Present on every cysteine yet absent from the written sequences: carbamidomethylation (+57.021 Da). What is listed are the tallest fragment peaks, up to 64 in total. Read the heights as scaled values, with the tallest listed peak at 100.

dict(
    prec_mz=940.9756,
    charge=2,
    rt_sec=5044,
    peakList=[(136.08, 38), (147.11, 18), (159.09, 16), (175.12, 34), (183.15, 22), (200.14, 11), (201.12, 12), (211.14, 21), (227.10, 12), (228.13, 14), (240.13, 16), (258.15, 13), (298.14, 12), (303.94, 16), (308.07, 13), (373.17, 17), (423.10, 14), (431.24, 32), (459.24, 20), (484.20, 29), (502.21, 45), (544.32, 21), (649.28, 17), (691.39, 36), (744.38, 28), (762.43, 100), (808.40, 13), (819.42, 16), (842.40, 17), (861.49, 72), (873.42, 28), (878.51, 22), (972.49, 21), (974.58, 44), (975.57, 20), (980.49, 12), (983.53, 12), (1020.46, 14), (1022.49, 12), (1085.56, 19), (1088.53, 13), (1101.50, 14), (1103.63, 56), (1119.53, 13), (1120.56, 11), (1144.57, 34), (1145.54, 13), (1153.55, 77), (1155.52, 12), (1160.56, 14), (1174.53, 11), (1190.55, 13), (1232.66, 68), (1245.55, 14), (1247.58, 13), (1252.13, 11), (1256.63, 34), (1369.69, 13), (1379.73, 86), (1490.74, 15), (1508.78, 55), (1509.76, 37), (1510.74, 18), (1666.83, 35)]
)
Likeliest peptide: DEKEFEELVAFIQQR
Assignment confidence: very strong
Modifications: none
Precursor error: +2.7 ppm
Share of listed intensity explained: 50%
Backbone bonds with an ion: 11 of 14
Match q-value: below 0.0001
Protein's organism: Mus musculus
Neutral mass: 1879.937 Da
Residues whose order the peaks leave open: D1-K3
Matched peaks: 762.43 = y6, 1379.73 = y11, 861.49 = y7, 1232.66 = y10, 1103.63 = y9, 1508.78 = y12, 502.21 = b4, 974.58 = y8, 691.39 = y5, 175.12 = y1, 431.24 = y3, 484.20 = b4-H2O, 544.32 = y4, 649.28 = b5, 373.17 = b3, 240.13 = int. EK-H2O, 1490.74 = y12-H2O, 1020.46 = b8, 1101.50 = b9-H2O, 258.15 = int. EK, 1190.55 = b10, 1119.53 = b9

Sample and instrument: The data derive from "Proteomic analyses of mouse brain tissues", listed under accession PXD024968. The sample is from Mus musculus. Peptides were generated by digestion with trypsin. Mass spectrometer: Q Exactive HF. Fragmentation method: HCD.